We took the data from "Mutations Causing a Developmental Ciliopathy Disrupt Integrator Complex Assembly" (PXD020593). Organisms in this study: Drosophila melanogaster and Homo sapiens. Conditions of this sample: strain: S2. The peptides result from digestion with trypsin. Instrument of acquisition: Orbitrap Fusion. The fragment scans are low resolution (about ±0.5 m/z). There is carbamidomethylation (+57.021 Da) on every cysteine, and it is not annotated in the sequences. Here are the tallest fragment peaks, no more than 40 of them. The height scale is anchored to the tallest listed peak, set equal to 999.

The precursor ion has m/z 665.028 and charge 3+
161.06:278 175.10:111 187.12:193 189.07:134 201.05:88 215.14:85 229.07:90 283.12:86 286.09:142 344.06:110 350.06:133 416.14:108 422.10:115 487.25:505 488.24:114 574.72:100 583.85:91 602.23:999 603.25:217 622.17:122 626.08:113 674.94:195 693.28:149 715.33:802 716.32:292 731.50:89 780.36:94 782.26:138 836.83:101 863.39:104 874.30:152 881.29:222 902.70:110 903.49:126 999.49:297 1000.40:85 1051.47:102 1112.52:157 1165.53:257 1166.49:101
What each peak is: {"161.06": "a2", "175.10": "y1", "189.07": "b2", "286.09": "y2-NH3 or b3-H2O", "416.14": "y3", "487.25": "y4", "488.24": "y4 13C", "574.72": "b11-NH3²⁺ or b11-H2O²⁺", "602.23": "y5", "603.25": "y5 13C", "674.94": "y12²⁺", "715.33": "y6", "716.32": "y6 13C", "731.50": "y13²⁺", "782.26": "b7", "863.39": "b8-H2O", "881.29": "b8", "903.49": "y16²⁺", "999.49": "y9", "1000.40": "y9 13C", "1051.47": "b10", "1112.52": "y10", "1165.53": "b11", "1166.49": "b11 13C"}
Top candidate: TSDEVLHVIGNILDALQR
Estimated probability: 99%
Could also be: none close
Calculated monoisotopic mass: 1992.0640 Da; Matched intensity: 76%; Bond coverage: 13 of 17; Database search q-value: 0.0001; Organism: Drosophila melanogaster; Order not shown by the fragments: T1-S2, D3-V5, L16-Q17